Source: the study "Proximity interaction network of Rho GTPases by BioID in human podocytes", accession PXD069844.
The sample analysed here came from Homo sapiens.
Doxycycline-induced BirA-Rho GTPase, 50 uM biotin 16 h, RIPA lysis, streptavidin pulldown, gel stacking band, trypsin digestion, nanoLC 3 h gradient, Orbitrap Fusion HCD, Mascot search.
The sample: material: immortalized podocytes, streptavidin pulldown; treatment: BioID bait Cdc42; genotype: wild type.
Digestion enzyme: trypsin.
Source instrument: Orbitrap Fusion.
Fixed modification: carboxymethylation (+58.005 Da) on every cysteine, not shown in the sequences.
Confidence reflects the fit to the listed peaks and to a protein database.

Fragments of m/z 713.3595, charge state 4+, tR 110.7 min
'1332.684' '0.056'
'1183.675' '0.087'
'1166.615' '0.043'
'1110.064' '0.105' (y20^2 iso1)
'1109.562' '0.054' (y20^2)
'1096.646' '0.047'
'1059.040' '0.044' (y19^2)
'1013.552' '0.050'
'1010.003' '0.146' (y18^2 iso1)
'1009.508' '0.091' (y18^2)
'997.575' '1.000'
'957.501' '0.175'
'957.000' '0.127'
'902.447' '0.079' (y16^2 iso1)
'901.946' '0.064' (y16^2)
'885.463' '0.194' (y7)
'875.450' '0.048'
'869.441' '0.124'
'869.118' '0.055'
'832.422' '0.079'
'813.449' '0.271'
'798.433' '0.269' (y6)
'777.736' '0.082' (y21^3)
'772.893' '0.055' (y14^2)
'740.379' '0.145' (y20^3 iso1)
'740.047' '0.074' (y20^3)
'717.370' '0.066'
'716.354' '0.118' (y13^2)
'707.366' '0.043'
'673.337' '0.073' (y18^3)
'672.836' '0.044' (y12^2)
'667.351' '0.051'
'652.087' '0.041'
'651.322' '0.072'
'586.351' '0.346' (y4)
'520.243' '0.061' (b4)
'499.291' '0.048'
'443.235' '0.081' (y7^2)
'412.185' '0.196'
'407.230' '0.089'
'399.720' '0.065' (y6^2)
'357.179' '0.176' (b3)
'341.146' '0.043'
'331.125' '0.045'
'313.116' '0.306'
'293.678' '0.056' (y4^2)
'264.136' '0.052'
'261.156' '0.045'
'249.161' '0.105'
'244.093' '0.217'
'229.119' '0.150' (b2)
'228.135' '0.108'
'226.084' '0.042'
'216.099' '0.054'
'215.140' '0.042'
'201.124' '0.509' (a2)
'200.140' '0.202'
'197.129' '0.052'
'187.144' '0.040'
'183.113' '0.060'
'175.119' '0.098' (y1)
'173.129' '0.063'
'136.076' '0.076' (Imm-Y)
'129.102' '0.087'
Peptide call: DLQYITVSKEELSSGDSLSPDPWKR [99%]
Formula: C125H196N32O44; Calculated mass: 2849.4083 Da; Precursor mass error: +0.2 ppm; Cleavages seen: 14 of 24; Neutral mass: 2849.409 Da; Order not shown by the fragments: D1-L2, S8-K9, S14-L18, P20-D21, P22-K24